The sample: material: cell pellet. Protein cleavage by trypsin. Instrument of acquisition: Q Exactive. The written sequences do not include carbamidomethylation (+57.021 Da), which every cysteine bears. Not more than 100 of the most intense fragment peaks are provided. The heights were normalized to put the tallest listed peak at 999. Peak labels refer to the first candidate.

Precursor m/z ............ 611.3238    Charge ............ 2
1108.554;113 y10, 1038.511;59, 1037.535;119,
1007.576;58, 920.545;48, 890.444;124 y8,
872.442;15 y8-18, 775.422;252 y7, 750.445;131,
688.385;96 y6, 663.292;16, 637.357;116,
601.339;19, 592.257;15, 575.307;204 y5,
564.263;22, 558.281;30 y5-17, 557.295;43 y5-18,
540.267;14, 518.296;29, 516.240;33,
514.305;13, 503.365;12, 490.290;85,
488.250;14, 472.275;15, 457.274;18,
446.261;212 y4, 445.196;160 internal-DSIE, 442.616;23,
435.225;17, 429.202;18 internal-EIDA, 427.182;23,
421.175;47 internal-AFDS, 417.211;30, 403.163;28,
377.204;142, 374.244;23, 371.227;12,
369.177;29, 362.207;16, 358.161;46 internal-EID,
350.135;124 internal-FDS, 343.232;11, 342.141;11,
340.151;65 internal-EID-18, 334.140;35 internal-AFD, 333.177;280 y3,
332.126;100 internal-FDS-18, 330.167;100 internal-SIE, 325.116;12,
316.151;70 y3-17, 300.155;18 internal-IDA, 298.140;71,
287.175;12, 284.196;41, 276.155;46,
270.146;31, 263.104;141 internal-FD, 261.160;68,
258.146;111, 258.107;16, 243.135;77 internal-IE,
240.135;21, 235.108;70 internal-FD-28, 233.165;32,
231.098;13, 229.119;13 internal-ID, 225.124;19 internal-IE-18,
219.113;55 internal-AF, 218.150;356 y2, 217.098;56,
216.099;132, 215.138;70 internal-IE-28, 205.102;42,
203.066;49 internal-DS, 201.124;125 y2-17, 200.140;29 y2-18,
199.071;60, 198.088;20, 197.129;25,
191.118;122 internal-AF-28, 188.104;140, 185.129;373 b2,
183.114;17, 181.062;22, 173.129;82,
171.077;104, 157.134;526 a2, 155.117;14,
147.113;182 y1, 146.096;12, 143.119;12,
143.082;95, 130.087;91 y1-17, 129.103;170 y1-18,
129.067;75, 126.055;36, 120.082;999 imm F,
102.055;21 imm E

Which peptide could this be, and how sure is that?
IAFDSIEIDAK
Confidence in the match: 0.99
Next best: none found
Looks chimeric with: NTSGILFLTEK (2+, m/z 611.84): b2 216.099, y2 276.155, y3 377.204, y4 490.290, y5 637.357, y6 750.445, y8 920.545, y9 1007.576